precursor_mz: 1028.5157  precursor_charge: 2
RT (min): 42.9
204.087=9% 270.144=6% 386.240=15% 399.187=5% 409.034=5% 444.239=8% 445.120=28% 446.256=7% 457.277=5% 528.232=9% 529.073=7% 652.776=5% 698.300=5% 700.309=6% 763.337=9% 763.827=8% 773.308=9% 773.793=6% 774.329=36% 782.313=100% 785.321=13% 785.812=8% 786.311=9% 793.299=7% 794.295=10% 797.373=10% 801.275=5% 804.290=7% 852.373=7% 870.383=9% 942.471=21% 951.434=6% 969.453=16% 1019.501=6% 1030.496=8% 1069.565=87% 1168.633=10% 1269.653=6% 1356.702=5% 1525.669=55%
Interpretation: ATPATEESTVPAAQSSAAPAAK (0.90)
Elemental formula: C86H142N24O34 | Backbone bonds with an ion: 7 of 21 | From protein: CaM kinase-like vesicle-associated protein (Camkv, Q63092) | Residues: 437-458 | Observed mass: 2055.017 Da
Peak assignments: y12 1069.57, y20++ 942.47, b10-H2O 969.45, y4 386.24, y13 1168.63, b9-H2O 870.38, int(PATEE) 528.23, p-H2O++ 1019.50, b7 700.31, b3 270.14, y15 1356.70, y5 457.28, int(PATE) 399.19

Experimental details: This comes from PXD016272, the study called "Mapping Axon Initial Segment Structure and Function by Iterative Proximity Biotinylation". The biological source of the sample is Rattus norvegicus. The sample: strain: Sprague-Dawley; material: primary hippocampal neurons; extract: streptavidin pull-down of biotinylated proteins. Proteolytic enzyme: trypsin. These are HCD spectra.